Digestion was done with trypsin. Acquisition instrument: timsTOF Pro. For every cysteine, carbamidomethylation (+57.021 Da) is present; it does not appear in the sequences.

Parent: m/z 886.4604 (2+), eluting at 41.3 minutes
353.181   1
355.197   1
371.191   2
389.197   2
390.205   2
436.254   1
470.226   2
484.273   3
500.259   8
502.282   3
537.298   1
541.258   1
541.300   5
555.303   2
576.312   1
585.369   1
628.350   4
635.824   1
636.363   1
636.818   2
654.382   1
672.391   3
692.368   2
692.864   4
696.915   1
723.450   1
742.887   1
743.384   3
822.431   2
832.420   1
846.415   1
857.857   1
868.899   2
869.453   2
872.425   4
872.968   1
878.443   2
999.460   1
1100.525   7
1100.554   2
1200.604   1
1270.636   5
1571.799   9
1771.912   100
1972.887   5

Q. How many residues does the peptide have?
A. Residue count: 16.

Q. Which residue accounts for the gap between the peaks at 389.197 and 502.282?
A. They sit 113.085 apart, and that matches leucine or isoleucine (L/I) (residue mass 113.084).

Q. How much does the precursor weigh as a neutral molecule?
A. 1770.906 Da; that is (m/z − 1.00728) times 2.

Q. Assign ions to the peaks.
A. y4 at 500.259, y5 at 628.350, y6 at 743.384, y7 at 872.425, y9 at 1100.525, y11 at 1270.636, y11(2+) at 635.824, y12(2+) at 692.368, y13(2+) at 742.887, y14 at 1571.799, b4 at 389.197, b5 at 502.282, b7 at 672.391, b4-H2O at 371.191, b5-H2O at 484.273, b6-H2O at 555.303, b7-H2O at 654.382, precursor at 1771.912, EDKP internal at 470.226, y12(2+) 13C at 692.864

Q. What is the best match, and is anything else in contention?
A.
* SISTIAVIDEDKPNNR: 99%